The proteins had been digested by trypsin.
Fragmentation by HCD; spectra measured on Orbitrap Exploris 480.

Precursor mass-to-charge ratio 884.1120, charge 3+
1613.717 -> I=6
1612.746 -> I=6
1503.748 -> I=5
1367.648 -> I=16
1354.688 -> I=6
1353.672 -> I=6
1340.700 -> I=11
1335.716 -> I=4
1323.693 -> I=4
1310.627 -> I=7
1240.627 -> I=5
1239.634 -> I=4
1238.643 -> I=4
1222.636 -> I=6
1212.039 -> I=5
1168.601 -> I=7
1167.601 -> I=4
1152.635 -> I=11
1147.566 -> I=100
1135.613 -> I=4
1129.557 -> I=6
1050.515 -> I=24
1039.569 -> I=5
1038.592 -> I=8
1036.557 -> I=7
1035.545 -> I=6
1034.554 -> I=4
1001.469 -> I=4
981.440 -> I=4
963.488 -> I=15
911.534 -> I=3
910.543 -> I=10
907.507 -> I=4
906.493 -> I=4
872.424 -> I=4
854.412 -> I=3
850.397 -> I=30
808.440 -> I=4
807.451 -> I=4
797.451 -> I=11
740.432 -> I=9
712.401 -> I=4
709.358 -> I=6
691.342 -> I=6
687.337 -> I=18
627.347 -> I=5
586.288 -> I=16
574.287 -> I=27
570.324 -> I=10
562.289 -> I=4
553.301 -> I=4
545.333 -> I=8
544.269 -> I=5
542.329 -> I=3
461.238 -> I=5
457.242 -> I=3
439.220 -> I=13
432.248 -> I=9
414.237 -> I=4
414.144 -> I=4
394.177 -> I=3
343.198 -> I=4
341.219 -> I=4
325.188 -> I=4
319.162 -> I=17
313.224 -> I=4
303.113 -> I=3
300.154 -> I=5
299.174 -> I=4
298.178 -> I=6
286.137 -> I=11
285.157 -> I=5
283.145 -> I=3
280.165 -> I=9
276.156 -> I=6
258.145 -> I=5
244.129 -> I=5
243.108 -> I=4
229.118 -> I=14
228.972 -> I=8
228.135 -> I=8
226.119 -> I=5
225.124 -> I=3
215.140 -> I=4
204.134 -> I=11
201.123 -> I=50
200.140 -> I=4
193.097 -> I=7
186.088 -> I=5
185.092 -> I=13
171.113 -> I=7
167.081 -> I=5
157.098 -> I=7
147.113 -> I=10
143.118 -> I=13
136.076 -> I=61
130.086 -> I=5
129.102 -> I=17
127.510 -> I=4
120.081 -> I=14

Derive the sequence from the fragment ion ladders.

The precursor, m/z 884.1120 with charge state 3+, has neutral mass 2649.314 Da.

y series from the C-terminal end, starting value H2O + H+ (19.018):
y1 147.113: +128.095 = K
y2 276.156: +129.043 = E
y3 439.220: +163.064 = Y
y4 586.288: +147.068 = F
y5 687.337: +101.049 = T
y6 850.397: +163.060 = Y
y7 963.488: +113.091 = L/I
y8 1050.515: +87.027 = S
y9 1147.566: +97.051 = P
y10 1310.627: +163.061 = Y
y11 1367.648: +57.021 = G
y(n) 1612.746: +245.098 = possibly M + N (order not shown)
Step from the last y ion to MH+: 1037.58 = an open gap

With a proton (1.007) as the starting point, the b ladder from the N-terminus reads:
b2 244.129: +243.122 = possibly D + K, or R + S (order not shown)
b3 343.198: +99.069 = V
b4 457.242: +114.044 = N
b5 570.324: +113.082 = L/I
b6 627.347: +57.023 = G
b7 740.432: +113.085 = L/I
b8 797.451: +57.019 = G
b9 910.543: +113.092 = L/I
b10 1038.592: +128.049 = Q
b(n) 1152.635: +114.043 = maybe N, or G + G
b(n) 1340.700: +188.065 = possibly G + M, or S + T (order not shown)
b(n) 1503.748: +163.048 = Y

b 1152.635 plus y 1367.648 differs from the neutral mass plus two protons by 131.05 = M

Sequence with mass gaps: {243.122}VNLGLGLQ{114.043}MGYPSLYTFYEK. Any L could be I.

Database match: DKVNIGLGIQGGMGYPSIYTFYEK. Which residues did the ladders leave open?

- DK: calculated 243.122, observed 243.122
- GG: calculated 114.043, observed 114.043
Its calculated mass is 2649.315 Da, and the precursor gives 2649.314.

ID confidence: 0.99
Labelled peaks: [(147.113, "y1"), (276.156, "y2"), (439.220, "y3"), (586.288, "y4"), (687.337, "y5"), (850.397, "y6"), (963.488, "y7"), (1050.515, "y8"), (1147.566, "y9"), (574.287, "y9 2+"), (1310.627, "y10"), (1367.648, "y11"), (1612.746, "y14"), (244.129, "b2"), (343.198, "b3"), (457.242, "b4"), (570.324, "b5"), (627.347, "b6"), (740.432, "b7"), (797.451, "b8"), (910.543, "b9"), (1038.592, "b10"), (1152.635, "b12"), (1340.700, "b14"), (1503.748, "b15"), (129.102, "y1-H2O"), (130.086, "y1-NH3"), (258.145, "y2-H2O"), (1129.557, "y9-H2O"), (226.119, "b2-H2O"), (325.188, "b3-H2O"), (553.301, "b5-NH3"), (1135.613, "b12-NH3"), (542.329, "a5"), (143.118, "int. IG-CO"), (157.098, "int. PS-CO"), (167.081, "int. PS-H2O"), (171.113, "int. IG"), (185.092, "int. PS"), (186.088, "int. QG"), (200.140, "int. NI-CO"), (201.123, "int. SI"), (228.135, "int. NI"), (243.108, "int. QGG"), (280.165, "int. PSI-H2O"), (285.157, "int. NIG"), (298.178, "int. PSI"), (299.174, "int. GIQ"), (303.113, "int. GGMG"), (341.219, "int. IGLG"), (461.238, "int. YPSI"), (562.289, "int. PSIYT"), (709.358, "int. PSIYTF"), (120.081, "imm(F)"), (136.076, "imm(Y)")]